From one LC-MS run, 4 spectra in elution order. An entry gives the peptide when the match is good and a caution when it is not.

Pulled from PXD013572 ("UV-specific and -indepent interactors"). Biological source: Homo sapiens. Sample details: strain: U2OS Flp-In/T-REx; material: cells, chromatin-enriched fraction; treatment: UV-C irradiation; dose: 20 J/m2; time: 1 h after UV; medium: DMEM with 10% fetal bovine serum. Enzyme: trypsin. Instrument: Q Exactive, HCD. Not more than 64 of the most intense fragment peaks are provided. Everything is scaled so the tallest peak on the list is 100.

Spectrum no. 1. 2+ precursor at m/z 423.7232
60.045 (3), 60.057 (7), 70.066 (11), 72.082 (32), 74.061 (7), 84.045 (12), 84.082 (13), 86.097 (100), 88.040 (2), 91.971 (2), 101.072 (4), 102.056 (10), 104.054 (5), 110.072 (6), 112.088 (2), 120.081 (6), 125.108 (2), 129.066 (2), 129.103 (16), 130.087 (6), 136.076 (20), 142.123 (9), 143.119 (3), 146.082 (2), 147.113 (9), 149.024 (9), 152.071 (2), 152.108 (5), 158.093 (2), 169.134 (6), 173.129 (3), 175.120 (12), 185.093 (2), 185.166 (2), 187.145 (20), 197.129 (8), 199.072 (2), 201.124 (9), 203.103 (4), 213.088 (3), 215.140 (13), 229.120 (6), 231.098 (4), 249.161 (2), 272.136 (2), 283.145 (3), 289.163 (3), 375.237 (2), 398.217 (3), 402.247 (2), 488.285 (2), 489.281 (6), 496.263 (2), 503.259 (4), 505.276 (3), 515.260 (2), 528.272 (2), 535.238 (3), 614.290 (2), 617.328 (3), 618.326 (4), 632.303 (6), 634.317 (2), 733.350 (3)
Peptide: LTEEQAR - 0.60
Identified fragments:
mz,ion
74.061,imm(T)
84.045,imm(E-H2O)
86.097,imm(L/I)
101.072,imm(Q)
102.056,imm(E)
112.088,imm(R-NH3)
158.093,y(1)-NH3
175.120,y(1)
187.145,a(2)
197.129,b(2)-H2O
215.140,b(2)
503.259,y(4)
614.290,y(5)-H2O
632.303,y(5)
733.350,y(6)

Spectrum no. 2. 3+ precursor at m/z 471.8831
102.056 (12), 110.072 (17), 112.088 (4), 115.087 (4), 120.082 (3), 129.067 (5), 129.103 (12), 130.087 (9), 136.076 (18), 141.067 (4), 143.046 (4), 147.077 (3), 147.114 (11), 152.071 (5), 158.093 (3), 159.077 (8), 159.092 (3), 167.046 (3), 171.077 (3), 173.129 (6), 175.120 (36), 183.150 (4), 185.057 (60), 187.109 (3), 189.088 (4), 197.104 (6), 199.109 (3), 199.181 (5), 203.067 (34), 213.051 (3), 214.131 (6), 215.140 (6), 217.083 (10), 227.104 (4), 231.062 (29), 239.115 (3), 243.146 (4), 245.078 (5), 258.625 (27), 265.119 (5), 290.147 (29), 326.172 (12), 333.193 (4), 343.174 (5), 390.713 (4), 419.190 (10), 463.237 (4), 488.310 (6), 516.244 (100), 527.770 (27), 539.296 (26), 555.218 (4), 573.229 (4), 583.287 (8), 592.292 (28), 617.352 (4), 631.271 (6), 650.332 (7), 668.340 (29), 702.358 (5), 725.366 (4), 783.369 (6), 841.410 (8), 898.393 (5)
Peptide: DDEGRPLDPEDR - 0.99
Modifications: none | Calculated mass: 1412.6168 Da
Identified fragments:
mz,ion
102.056,imm(E)
112.088,imm(R-NH3)
158.093,y(1)-NH3
175.120,y(1)
199.109,int PE-CO
203.067,a(2)
213.051,b(2)-H2O
214.131,int GR
217.083,int DE-CO
227.104,int PE
231.062,b(2)
245.078,int DE
258.625,y(4)^2
290.147,y(2)
326.172,int PLD
343.174,int EGR
419.190,y(3)
516.244,y(4)
527.770,y(9)^2
555.218,b(5)-H2O
573.229,b(5)
583.287,y(10)-H2O^2
592.292,y(10)^2
631.271,y(5)
783.369,b(7)
841.410,y(7)
898.393,b(8)

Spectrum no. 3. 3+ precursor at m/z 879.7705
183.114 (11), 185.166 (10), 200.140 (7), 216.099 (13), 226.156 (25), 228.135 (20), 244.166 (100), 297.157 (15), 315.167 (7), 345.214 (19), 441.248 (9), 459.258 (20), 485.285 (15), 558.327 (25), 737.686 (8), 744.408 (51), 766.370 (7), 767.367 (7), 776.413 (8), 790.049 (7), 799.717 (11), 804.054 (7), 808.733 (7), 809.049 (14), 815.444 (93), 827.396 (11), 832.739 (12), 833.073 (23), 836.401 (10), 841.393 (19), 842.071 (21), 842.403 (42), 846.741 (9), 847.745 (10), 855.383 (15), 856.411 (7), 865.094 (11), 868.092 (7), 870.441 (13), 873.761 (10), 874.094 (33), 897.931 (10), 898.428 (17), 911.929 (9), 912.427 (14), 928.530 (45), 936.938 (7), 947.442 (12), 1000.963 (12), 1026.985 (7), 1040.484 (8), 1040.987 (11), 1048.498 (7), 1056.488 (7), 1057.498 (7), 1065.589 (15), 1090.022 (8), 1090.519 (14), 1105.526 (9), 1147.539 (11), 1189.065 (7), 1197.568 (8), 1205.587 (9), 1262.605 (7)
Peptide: no peptide assigned

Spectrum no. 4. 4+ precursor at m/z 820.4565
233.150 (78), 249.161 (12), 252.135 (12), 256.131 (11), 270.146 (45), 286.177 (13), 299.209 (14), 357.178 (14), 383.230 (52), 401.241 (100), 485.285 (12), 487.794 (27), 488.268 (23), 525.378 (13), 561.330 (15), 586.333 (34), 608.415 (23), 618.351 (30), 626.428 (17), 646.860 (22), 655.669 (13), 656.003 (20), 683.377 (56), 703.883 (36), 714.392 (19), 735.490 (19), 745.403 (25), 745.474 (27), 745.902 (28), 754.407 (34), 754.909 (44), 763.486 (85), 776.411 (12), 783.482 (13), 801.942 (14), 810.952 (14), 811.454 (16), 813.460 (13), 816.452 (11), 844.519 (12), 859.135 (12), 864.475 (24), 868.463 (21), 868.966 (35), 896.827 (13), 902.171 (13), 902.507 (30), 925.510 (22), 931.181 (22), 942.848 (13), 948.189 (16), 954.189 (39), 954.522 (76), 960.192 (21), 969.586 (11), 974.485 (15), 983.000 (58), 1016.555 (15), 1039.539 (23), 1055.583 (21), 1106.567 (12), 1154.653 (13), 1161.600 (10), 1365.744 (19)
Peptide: not identified